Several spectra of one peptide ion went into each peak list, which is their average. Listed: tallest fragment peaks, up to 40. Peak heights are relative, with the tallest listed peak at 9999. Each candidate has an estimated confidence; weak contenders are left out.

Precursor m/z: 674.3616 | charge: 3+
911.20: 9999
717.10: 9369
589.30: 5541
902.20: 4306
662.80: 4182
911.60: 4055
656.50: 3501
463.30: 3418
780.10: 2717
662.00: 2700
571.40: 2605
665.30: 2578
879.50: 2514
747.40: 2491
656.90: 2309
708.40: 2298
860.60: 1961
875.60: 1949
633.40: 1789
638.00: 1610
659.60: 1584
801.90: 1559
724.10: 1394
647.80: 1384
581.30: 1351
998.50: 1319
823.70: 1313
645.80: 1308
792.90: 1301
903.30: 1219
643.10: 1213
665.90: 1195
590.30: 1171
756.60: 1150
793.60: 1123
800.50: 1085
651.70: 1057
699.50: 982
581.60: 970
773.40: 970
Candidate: TVAFGIPALQYLNGLSDNK (confident, 99%)
Monoisotopic mass: 2020.0629 Da
Share of listed intensity explained: 56%
Cleavages seen: 10 of 18
Taxon: Schizosaccharomyces pombe
Peak annotations:
463.30 y(4)
633.40 y(6)
747.40 y(7)
860.60 y(8)
717.10 y(13)^2
773.40 y(14)^2
801.90 y(15)^2
875.60 y(16)^2
911.20 y(17)^2
589.30 b(6)
581.30 b(11)^2
638.00 b(12)^2
780.10 b(15)^2
823.70 b(16)^2
902.20 y(17)-18^2
571.40 b(6)-18
590.30 b(6) 13C

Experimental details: The biological source of the sample is Schizosaccharomyces pombe. Ions fragmented via CID. Fragment m/z values are accurate only to about 0.5.